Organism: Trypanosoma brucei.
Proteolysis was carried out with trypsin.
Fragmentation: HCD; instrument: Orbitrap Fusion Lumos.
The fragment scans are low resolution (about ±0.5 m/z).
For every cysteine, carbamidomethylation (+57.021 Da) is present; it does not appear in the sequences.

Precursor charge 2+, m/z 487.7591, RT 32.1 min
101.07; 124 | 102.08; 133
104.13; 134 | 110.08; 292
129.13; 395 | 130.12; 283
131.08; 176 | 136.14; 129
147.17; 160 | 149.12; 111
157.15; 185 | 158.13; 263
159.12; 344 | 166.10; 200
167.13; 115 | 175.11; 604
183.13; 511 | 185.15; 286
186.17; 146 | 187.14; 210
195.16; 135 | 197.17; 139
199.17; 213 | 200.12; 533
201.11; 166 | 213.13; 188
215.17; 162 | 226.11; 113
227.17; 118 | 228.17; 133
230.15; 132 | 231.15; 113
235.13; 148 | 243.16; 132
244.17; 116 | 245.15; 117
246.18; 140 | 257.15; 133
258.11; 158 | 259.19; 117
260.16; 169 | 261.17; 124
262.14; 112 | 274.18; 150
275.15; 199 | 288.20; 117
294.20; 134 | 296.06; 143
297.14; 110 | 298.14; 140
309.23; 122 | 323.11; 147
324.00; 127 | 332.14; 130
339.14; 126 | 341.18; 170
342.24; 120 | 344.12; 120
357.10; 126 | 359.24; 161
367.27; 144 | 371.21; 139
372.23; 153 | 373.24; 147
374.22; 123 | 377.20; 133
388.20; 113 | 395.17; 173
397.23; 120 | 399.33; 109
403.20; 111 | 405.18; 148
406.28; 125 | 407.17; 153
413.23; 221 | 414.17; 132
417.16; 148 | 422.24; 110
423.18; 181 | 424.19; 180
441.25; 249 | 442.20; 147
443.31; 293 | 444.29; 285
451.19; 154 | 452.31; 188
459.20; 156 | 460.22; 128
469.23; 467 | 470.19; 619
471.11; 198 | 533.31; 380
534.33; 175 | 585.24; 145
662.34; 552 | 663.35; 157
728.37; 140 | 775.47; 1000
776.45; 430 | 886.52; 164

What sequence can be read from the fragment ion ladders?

Precursor m/z 487.7591, charge 2+, neutral mass 973.504 Da.

Beginning at water plus a proton (19.018), read the y ions from the C-terminus:
y1 175.11: +156.09 = R
y2 274.18: +99.07 = V
y3 373.24: +99.06 = V
y4 533.31: +160.07 = C(+57.02)
y5 662.34: +129.03 = E
y6 775.47: +113.13 = L/I
How far from the last y ion to MH+? 199.04 = maybe A + K/Q; order not shown

From these steps alone: {199.04}LECVVR. L stands for leucine or isoleucine, which have the same mass.

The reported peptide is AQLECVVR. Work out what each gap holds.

199.04: AQ, 199.096 by calculation
The peptide's calculated mass is 973.502 Da.

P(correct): 99%
Labelled peaks:
- 157.15: y1-H2O
- 158.13: y1-NH3
- 175.11: y1
- 183.13: b2-NH3
- 200.12: b2
- 257.15: y2-NH3
- 274.18: y2
- 373.24: y3
- 533.31: y4
- 534.33: y4 isotope
- 585.24: b5-NH3
- 662.34: y5
- 663.35: y5 isotope
- 775.47: y6
- 776.45: y6 isotope